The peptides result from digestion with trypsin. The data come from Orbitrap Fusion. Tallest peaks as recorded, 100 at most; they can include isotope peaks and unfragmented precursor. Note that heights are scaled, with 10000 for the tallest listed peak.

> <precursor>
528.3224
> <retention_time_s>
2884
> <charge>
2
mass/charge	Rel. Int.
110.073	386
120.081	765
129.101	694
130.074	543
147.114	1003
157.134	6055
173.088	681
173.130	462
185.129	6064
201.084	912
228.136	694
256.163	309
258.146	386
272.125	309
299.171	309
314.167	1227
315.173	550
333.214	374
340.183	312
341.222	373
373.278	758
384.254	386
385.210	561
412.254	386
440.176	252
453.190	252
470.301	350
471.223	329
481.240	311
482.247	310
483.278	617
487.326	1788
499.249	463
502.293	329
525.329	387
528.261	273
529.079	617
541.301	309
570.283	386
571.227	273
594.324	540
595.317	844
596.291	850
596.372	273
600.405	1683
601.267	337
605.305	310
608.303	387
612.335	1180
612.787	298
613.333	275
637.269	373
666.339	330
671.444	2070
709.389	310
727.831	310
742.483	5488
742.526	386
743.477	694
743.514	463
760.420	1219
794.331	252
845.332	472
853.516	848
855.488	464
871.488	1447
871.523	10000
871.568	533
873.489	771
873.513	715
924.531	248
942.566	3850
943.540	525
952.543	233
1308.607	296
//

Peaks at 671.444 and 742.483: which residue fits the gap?
gap=71.039; residue=alanine (A); residue mass=71.037

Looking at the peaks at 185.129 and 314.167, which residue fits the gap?
For a gap of 129.038, the match is glutamate (E), with residue mass 129.043.

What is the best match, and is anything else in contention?
LAEAALNLIK (99%)

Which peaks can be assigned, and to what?
129.101 -> y1-18 | 147.114 -> y1 | 157.134 -> a2 | 185.129 -> b2 | 228.136 -> internal-LN | 272.125 -> internal-AEA | 299.171 -> internal-ALN | 314.167 -> b3 | 315.173 -> b3 M+1 | 373.278 -> y3 | 385.210 -> b4 | 470.301 -> y4-17 | 487.326 -> y4 | 600.405 -> y5 | 666.339 -> b7-17 | 671.444 -> y6 | 742.483 -> y7 | 853.516 -> y8-18 | 871.523 -> y8 | 942.566 -> y9
Likely co-fragmented peptide: ALLNELASVK/2 at m/z 529.31, with 333.214 -> y3 | 412.254 -> b4 | 541.301 -> b5 | 760.420 -> y7